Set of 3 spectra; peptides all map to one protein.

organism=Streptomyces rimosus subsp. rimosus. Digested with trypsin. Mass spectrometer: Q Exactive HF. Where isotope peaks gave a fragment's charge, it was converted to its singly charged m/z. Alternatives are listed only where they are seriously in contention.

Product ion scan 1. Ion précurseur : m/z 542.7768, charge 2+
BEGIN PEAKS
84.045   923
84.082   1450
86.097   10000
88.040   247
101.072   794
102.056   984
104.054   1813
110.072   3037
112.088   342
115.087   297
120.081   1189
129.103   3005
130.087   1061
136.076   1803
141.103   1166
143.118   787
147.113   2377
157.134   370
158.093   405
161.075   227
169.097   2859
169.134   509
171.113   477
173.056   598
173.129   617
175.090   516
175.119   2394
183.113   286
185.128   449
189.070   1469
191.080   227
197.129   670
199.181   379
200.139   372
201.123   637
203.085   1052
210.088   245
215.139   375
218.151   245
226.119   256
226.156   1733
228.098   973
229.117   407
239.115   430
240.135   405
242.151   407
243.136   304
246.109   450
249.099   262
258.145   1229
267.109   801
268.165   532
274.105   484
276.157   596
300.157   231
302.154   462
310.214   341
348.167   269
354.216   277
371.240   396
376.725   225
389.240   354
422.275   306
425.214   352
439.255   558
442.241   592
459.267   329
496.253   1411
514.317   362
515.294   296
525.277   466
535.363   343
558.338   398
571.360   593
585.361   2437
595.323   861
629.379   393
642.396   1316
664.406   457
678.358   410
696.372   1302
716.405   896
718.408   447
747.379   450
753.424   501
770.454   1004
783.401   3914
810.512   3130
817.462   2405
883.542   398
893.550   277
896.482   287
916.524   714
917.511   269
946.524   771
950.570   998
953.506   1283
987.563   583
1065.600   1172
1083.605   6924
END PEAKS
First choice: MGISTVASYR, high
What each peak is: 86.097 = immonium L/I, 104.054 = immonium M, 112.088 = immonium R-NH3, 136.076 = immonium Y, 158.093 = y1-NH3, 161.075 = a2, 175.119 = y1, 189.070 = b2, 240.135 = int. GIS-H2O, 258.145 = int. GIS, 302.154 = b3, 425.214 = y3, 496.253 = y4, 595.323 = y5, 678.358 = y6-H2O, 696.372 = y6, 747.379 = b8, 783.401 = y7, 896.482 = y8, 953.506 = y9

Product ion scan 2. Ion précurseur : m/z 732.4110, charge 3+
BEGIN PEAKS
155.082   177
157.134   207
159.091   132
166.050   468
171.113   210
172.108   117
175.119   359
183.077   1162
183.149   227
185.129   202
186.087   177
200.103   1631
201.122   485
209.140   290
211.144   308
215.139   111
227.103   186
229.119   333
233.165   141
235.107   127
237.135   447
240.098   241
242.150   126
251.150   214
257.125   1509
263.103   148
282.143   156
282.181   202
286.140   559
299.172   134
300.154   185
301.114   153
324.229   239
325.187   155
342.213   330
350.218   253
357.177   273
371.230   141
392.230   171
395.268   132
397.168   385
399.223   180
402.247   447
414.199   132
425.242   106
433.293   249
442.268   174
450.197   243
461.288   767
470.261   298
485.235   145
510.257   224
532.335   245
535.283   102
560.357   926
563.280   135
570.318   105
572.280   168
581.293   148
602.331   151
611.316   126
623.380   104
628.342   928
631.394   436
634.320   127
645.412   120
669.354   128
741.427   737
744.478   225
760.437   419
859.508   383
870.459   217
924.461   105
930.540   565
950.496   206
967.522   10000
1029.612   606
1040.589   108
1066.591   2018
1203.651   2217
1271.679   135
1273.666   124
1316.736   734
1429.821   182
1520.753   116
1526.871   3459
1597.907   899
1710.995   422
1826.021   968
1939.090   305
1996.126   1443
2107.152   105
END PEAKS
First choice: AQGLDLAPLLHVPELPEGAVR, high
What each peak is: 157.134 = int. LA-CO, 171.113 = int. GL, 172.108 = a2, 175.119 = y1, 183.077 = b2-NH3, 183.149 = int. PL-CO, 185.129 = int. LA, 186.087 = int. QG, 200.103 = b2, 201.122 = int. LD-CO, 209.140 = int. HV-CO, 211.144 = int. PL, 227.103 = int. PE, 229.119 = int. LD, 237.135 = int. HV, 240.098 = b3-NH3, 251.150 = int. LH, 257.125 = b3, 282.181 = int. LAP, 286.140 = int. GLD, 299.172 = int. QGL, 300.154 = int. DLA, 324.229 = int. PLL, 350.218 = int. LHV, 357.177 = int. EGAV, 395.268 = int. LAPL, 399.223 = int. GLDL, 402.247 = y4, 414.199 = int. QGLD, 461.288 = int. PLLH, 485.235 = b5, 560.357 = int. PLLHV, 581.293 = b6-NH3, 602.331 = y11++, 611.316 = y6-NH3, 628.342 = y6, 669.354 = b7, 741.427 = y7, 950.496 = y9-NH3, 967.522 = y9, 1066.591 = y10, 1203.651 = y11, 1316.736 = y12, 1429.821 = y13, 1526.871 = y14, 1597.907 = y15, 1710.995 = y16, 1826.021 = y17, 1939.090 = y18, 1996.126 = y19, 2107.152 = y20-NH3

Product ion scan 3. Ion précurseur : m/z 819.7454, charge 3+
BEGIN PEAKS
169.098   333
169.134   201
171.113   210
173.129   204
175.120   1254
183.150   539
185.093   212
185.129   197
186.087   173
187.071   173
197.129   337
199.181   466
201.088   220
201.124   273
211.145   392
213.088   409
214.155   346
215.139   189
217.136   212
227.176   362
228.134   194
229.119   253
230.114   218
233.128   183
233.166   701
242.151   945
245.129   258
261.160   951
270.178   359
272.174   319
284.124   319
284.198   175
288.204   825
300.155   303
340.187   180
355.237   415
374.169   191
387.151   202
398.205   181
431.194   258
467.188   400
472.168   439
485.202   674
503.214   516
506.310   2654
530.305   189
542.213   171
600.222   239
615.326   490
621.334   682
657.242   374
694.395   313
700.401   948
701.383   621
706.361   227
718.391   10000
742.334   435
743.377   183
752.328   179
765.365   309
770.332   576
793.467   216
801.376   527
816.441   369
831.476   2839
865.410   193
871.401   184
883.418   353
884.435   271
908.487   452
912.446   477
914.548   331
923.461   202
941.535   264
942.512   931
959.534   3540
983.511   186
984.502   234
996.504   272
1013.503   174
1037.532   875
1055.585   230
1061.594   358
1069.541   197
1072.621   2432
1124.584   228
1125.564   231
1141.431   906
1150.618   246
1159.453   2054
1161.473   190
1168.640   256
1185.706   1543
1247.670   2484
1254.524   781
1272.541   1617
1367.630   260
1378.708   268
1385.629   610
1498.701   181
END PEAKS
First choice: GATGSEPDSGDGAGILLQIPDAFLR, high
What each peak is: 171.113 = int. GI, 175.120 = y1, 183.150 = int. IP-CO, 185.093 = int. PD-CO, 186.087 = int. GAG, 187.071 = int. DA, 199.181 = int. IL-CO, 211.145 = int. IP, 213.088 = int. PD, 214.155 = int. LQ-CO, 227.176 = int. IL, 230.114 = b3, 233.166 = int. FL-CO, 242.151 = int. LQ, 261.160 = int. FL, 284.124 = int. PDA, 284.198 = int. GIL, 288.204 = y2, 355.237 = int. LLQ, 374.169 = b5, 431.194 = int. PDAF, 472.168 = int. PDSGD, 485.202 = b6-H2O, 503.214 = b6, 506.310 = y4, 621.334 = y5, 718.391 = y6, 743.377 = y22+++, 831.476 = y7, 942.512 = y8-NH3, 959.534 = y8, 1055.585 = y9-NH3, 1072.621 = y9, 1141.431 = b14-H2O, 1159.453 = b14, 1185.706 = y10, 1254.524 = b15-H2O, 1272.541 = b15, 1385.629 = b16, 1498.701 = b17

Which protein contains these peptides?
Glutamate synthase (NADPH) large chain (gltB1, A0ABY3ZAX9).